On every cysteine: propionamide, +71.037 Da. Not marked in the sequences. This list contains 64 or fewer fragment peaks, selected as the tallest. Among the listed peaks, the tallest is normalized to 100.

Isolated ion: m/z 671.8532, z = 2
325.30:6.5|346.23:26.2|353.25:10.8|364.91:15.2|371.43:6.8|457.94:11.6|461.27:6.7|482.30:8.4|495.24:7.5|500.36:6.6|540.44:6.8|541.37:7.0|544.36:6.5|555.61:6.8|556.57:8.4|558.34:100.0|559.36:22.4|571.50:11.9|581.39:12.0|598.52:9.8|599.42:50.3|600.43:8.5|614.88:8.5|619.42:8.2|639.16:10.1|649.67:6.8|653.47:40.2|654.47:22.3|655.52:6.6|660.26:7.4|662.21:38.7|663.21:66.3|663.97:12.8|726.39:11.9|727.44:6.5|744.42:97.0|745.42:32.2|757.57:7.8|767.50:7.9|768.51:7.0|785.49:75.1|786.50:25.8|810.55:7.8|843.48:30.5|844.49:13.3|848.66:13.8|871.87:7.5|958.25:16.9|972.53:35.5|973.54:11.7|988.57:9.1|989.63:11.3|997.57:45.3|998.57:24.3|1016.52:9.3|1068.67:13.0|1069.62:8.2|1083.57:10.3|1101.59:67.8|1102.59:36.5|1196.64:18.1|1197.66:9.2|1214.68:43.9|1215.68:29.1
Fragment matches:
y3 +AQK: 346.23
y4 +D: 461.27
y5 +P: 558.34
y6 +W: 744.42
y7 +V: 843.48
y8 +E: 972.53
y9 +E: 1101.59
y10 +I: 1214.68
b3 +KIE: 371.43
b4 +E: 500.36
b5 +V: 599.42
b6 +W: 785.49
b8 +PD: 997.57
b9 +A: 1068.67
b10 +Q: 1196.64
y5-18: 540.44
y5-17: 541.37
y6-18: 726.39
y9-18: 1083.57
b3-18: 353.25
b4-18: 482.30
b5-18: 581.39
b6-18: 767.50
a6: 757.57
p-18^2+: 663.21
y5 isotope: 559.36
b5 isotope: 600.43
y6 isotope: 745.42
b6 isotope: 786.50
y7 isotope: 844.49
y8 isotope: 973.54
b8 isotope: 998.57
b9 isotope: 1069.62
y9 isotope: 1102.59
y10 isotope: 1215.68
Proposed peptide: KIEEVWPDAQK
P(correct): 99%
Modified residues: none
Chemical formula: C61H95N15O19
Calculated monoisotopic mass: 1341.6929 Da
Error: -0.8 ppm
Explained intensity: 74%
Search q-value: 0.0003
Precursor neutral mass: 1341.692 Da

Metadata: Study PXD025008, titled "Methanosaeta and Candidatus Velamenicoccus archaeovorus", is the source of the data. Sample conditions: run type: fraction series; organism: Methanosaeta and Candidatus Velamenicoccus archaeovorus (enrichment culture); material: cells; medium: methanogenic medium with limonene as carbon source; fraction: gel slice 10. The proteins had been digested by trypsin. Instrument: LTQ Orbitrap Velos, CID. Fragment masses are of low resolution, good to about 0.5 m/z.